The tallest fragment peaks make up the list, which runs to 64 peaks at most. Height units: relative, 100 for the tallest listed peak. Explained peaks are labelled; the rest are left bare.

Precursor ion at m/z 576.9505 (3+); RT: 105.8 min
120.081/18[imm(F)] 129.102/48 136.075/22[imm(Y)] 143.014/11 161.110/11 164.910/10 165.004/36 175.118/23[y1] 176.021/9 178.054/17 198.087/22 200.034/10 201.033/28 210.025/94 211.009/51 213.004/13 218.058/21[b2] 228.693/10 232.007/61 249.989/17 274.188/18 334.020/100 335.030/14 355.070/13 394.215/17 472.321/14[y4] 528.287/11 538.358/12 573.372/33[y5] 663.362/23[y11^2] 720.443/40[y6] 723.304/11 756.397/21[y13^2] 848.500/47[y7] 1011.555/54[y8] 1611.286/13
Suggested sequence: GC[+57.0215]ADGEKYQFTALLR
Confidence in the match: secure, 99%
Other candidates: none close
Mods: carbamidomethylation on C2
Formula: C75H117N21O24S
Theoretical neutral mass: 1727.8301 Da
Precursor mass error: -0.3 ppm
Backbone bonds with an ion: 8 of 14
Measured neutral mass: 1727.830 Da

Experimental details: Organisms in this study: Leishmania tarentolae and Trypanosoma cruzi cruzi. Proteolysis: trypsin. Recorded on Q Exactive.